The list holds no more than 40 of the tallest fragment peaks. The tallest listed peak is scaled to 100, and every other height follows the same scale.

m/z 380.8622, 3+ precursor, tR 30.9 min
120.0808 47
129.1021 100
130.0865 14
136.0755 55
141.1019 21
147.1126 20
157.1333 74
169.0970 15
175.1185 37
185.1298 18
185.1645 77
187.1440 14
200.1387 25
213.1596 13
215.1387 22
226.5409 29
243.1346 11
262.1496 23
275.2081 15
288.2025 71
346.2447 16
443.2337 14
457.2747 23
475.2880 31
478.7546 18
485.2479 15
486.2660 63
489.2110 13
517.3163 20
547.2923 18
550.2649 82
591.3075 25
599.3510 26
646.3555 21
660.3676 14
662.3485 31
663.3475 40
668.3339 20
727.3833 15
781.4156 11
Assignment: M[Oxidation]GFNSLEAKK
Confidence in the match: 0.90
Other contenders: none
Modified residues: oxidation on M1; Mass error: +0.2 ppm; Share of listed intensity explained: 23%; Backbone bonds with an ion: 4 of 9; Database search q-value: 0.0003; Protein: D-ornithine 4,5-aminomutase S subunit (Ferpe_1993, H9UEU8); Protein's organism: Fervidobacterium pennivorans; Residues whose order the peaks leave open: M1-L6
Peak identities: y1 +K (147.1126), y2 +K (275.2081), y3 +A (346.2447), y4 +E (475.2880), y1-H2O (129.1021), y1-NH3 (130.0865), y4-H2O (457.2747), b5-CH4SO (489.2110), immonium F (120.0808)

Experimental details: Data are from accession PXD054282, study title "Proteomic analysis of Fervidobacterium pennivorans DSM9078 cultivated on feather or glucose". Sample organism: Fervidobacterium pennivorans DSM 9078. The sample: strain: DSM 9078; genome: CP003260. Protease used: trypsin. Mass spectrometer used: Orbitrap Exploris 480.